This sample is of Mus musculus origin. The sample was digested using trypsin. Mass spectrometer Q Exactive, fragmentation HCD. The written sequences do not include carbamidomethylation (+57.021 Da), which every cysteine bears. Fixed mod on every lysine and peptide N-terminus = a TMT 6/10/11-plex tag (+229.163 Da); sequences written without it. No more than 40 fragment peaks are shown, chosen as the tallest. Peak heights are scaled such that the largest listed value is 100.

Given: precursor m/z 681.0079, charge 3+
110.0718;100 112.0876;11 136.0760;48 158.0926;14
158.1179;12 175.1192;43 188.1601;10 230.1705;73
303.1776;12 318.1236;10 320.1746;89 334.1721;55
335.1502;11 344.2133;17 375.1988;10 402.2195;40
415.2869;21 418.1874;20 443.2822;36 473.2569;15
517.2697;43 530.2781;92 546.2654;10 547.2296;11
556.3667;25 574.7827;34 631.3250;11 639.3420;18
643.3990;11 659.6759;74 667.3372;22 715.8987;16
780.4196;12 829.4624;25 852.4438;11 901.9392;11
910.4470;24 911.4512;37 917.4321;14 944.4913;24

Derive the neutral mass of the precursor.
Neutral mass = 3 × (m/z − 1.00728) = 2040.002 Da.

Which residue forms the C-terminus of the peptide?
Residue: arginine (R).

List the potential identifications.
1) GGVLSADDKEEM(ox)CR, probability 99%

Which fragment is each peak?
175.1192: y1 +R
335.1502: y2 +C
344.2133: b2 +GG
443.2822: b3 +V
556.3667: b4 +L
643.3990: b5 +S
829.4624: b7 +AD
944.4913: b8 +D
715.8987: b10^2 +KE
780.4196: b11^2 +E
158.0926: y1-NH3
318.1236: y2-NH3
418.1874: y3-CH4SO
547.2296: y4-CH4SO
415.2869: a3
659.6759: precursor-CH4SO^3
112.0876: imm R-NH3
230.1705: whole tag

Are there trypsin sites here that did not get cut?
No cut occurred after K9, so the count is 1.